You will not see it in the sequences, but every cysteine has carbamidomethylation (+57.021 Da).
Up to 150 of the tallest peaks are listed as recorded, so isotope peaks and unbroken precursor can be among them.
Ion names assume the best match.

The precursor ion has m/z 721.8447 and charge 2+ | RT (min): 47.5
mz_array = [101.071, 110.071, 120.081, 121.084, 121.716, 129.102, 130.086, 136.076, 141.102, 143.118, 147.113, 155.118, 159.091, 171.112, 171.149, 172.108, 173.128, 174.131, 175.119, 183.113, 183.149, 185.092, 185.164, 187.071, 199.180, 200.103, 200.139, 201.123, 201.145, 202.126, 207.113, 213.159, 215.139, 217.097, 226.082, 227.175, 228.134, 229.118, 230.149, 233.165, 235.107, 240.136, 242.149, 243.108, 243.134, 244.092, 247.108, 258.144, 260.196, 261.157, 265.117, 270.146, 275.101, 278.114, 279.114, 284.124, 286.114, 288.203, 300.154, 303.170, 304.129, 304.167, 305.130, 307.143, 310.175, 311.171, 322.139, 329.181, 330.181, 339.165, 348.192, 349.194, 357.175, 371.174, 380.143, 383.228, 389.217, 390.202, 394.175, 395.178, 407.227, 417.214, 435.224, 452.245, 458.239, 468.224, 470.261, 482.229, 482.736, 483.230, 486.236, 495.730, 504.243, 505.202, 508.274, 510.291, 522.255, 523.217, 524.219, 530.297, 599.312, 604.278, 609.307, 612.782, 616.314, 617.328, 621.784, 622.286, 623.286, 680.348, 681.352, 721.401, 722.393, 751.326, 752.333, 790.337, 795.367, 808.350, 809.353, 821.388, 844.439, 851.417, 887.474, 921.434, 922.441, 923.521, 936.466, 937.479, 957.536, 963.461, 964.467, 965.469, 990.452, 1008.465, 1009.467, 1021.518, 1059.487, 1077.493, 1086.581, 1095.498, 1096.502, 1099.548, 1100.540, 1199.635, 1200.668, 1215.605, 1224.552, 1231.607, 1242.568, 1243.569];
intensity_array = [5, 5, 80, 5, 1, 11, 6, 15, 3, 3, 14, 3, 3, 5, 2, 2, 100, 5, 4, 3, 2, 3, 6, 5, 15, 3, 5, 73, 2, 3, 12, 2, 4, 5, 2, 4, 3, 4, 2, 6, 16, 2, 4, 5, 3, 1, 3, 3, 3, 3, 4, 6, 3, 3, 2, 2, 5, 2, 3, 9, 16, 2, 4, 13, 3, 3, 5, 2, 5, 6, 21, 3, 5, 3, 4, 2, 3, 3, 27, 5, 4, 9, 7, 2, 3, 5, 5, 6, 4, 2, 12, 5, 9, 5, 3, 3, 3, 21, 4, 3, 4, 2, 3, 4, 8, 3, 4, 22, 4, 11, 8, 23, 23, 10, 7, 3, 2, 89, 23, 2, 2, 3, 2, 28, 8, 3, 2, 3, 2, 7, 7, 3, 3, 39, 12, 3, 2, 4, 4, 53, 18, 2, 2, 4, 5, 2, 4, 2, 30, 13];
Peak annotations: {"173.128": "a2", "808.350": "y7", "120.081": "immonium F", "201.123": "b2", "1095.498": "y10", "1008.465": "y9", "1242.568": "y11", "921.434": "y8", "394.175": "y3", "809.353": "y7 13C", "622.286": "y5", "348.192": "b3", "523.217": "y4", "1096.502": "y10 13C", "304.129": "internal FSS-H2O", "235.107": "internal FS", "147.113": "y1", "1243.569": "y11 13C", "307.143": "y2", "207.113": "internal FS-CO", "1009.467": "y9 13C", "129.102": "y1-H2O", "751.326": "y6", "504.243": "b5-H2O", "417.214": "b4-H2O", "922.441": "y8 13C", "435.224": "b4", "752.333": "y6 13C", "130.086": "y1-NH3", "233.165": "internal LF-CO", "322.139": "internal FSS", "505.202": "y4-H2O", "187.071": "internal GE", "217.097": "internal FS-H2O", "330.181": "b3-H2O", "174.131": "a2 13C", "395.178": "y3 13C", "495.730": "y9-H2O++", "171.112": "internal IG", "121.084": "immonium F 13C", "1224.552": "y11-H2O", "305.130": "internal FSS-H2O 13C", "1077.493": "y10-H2O", "524.219": "y4 13C", "621.784": "y11++", "407.227": "a4", "612.782": "y11-H2O++", "623.286": "y5 13C", "229.118": "internal EV", "300.154": "internal IGE", "202.126": "b2 13C", "790.337": "y7-H2O", "349.194": "b3 13C", "617.328": "b6-H2O", "522.255": "b5", "183.113": "b2-H2O", "261.157": "internal LF", "143.118": "internal IG-CO", "990.452": "y9-H2O", "258.144": "internal SIG", "240.136": "internal SIG-H2O", "604.278": "y5-H2O"}
First choice: SLFSSIGEVESCK
Confidence in the match: confident
Monoisotopic mass: 1441.6759 Da
Matched intensity: 71%
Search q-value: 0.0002
Taxon: Psylliodes chrysocephalus
Neutral mass: 1441.675 Da

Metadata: Sampled organism(s): Psylliodes chrysocephalus. Conditions of this sample: material: whole body, adult females (pool of 4). Enzyme used for proteolysis: trypsin. These are HCD spectra acquired on Q Exactive.